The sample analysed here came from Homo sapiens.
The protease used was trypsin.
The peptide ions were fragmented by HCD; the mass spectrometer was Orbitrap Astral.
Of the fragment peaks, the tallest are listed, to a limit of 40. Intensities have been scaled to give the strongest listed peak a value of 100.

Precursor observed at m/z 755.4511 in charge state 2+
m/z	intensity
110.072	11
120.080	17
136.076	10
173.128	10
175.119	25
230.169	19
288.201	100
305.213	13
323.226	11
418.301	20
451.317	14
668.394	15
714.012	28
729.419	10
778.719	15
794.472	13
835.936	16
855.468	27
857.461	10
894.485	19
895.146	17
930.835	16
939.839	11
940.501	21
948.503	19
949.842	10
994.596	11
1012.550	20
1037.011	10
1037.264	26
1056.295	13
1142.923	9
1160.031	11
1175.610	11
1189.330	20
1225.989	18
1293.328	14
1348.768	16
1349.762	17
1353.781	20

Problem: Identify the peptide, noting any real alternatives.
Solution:
1. (tmtpro)-LYSLVNLDLR [confident, 99%]

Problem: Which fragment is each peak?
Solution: y2 = 288.201; y1 = 175.119; b1 = 418.301; b3 = 668.394; cleaved tag = 305.213; b6 = 994.596; y6 = 729.419; imm(Y) = 136.076